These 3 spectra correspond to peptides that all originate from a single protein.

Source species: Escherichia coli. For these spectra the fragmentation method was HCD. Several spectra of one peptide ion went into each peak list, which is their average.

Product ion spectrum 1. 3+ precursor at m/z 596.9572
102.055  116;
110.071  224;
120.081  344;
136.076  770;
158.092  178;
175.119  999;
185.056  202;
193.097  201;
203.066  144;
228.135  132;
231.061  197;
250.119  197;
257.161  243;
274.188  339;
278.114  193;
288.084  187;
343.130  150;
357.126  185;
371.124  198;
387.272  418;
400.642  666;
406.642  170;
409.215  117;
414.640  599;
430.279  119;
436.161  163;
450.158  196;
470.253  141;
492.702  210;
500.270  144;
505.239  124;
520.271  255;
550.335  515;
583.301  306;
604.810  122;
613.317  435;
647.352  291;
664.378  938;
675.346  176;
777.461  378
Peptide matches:
#1 DDGYLPEALLNYLVR plus a potassium ion in place of a proton (+37.956 Da), site not determined - 0.99
Fragment assignments:
m/z 136.076: imm(Y)
m/z 158.092: y1-NH3+
m/z 175.119: y1+
m/z 203.066: a2+
m/z 228.135: int LN
m/z 231.061: b2+
m/z 250.119: int NY-CO
m/z 257.161: y2-NH3+
m/z 274.188: y2+
m/z 278.114: int NY
m/z 288.084: b3+
m/z 387.272: y3+
m/z 520.271: y13+++
m/z 550.335: y4+
m/z 604.810: y10-NH3++
m/z 613.317: y10++
m/z 647.352: y5-NH3+
m/z 664.378: y5+
m/z 777.461: y6+

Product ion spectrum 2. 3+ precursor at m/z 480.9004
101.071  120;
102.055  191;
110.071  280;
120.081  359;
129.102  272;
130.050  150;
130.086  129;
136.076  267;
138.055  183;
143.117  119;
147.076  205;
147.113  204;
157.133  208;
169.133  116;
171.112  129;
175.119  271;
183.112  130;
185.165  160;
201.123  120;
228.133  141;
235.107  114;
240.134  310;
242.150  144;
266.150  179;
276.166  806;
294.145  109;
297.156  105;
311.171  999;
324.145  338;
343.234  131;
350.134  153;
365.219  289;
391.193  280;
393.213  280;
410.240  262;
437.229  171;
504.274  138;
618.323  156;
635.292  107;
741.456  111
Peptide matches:
#1 WHIEQENIDTR - 0.99
Fragment assignments:
m/z 101.071: imm(Q)
m/z 102.055: imm(E)
m/z 110.071: imm(H)
m/z 175.119: y1+
m/z 276.166: y2+
m/z 324.145: b2+
m/z 391.193: y3+
m/z 437.229: b3+
m/z 504.274: y4+
m/z 618.323: y5+

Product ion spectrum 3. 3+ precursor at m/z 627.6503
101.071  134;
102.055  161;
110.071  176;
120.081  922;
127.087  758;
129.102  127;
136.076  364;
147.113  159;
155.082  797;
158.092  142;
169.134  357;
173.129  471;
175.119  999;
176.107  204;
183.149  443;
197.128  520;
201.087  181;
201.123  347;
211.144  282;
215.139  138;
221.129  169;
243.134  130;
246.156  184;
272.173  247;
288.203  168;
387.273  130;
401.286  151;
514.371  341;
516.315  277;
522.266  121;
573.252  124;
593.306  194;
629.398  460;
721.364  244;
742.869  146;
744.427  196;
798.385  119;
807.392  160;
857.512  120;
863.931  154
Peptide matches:
#1 GPIEFSNQELDDLIIR, carrying a sodium ion in place of a proton (+21.982 Da) at an undetermined site - 0.99
Fragment assignments:
m/z 101.071: imm(Q)
m/z 102.055: imm(E)
m/z 120.081: imm(F)
m/z 127.087: a2+
m/z 155.082: b2+
m/z 158.092: y1-NH3+
m/z 175.119: y1+
m/z 183.149: int PI-CO
m/z 211.144: int PI
m/z 215.139: int IE-CO
m/z 243.134: int IE
m/z 288.203: y2+
m/z 401.286: y3+
m/z 514.371: y4+
m/z 629.398: y5+
m/z 742.869: y12++
m/z 744.427: y6+
m/z 798.385: y13-H2O++
m/z 807.392: y13++
m/z 857.512: y7+
m/z 863.931: y14++

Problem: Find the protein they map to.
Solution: Glutamate--tRNA ligase (gltX, P04805).

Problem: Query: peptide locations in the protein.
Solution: GPIEFSNQELDDLIIR (158-173), DDGYLPEALLNYLVR (252-266), WHIEQENIDTR (325-335).

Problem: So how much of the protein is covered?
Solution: Together they cover 42 out of 471 residues (9%).